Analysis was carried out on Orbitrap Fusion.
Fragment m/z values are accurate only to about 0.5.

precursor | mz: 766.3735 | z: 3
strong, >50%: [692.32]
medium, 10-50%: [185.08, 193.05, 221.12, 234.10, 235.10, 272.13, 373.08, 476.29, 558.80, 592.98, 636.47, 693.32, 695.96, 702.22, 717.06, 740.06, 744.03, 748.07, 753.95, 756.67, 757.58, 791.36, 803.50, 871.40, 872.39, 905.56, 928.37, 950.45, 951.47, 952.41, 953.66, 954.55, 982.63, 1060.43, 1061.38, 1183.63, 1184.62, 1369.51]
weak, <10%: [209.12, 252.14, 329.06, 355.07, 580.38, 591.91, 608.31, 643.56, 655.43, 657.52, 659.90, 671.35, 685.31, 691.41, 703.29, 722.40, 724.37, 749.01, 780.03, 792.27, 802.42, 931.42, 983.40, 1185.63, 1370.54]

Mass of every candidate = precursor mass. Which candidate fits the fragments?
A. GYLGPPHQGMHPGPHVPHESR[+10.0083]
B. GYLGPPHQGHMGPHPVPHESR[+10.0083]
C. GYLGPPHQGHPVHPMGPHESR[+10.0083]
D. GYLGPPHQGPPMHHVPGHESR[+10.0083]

Candidate D. Number of matched b and y ions: 11 for A, 9 for B, 11 for C and 16 for D.

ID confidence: 99%
Ions assigned:
185.08	y1
193.05	a2
221.12	b2
272.13	y2
373.08	b4-18
636.47	y17(3+)
655.43	y18(3+)
685.31	b13(2+)
692.32	y6
693.32	y6 13C
695.96	y12(2+)
722.40	b7
724.37	y13(2+)
753.95	b14(2+)
791.36	y7
792.27	y7 13C
803.50	b15(2+)
871.40	b17-18(2+)
905.56	y16(2+)
928.37	y8
982.63	y18(2+)
1369.51	b13
1370.54	b13 13C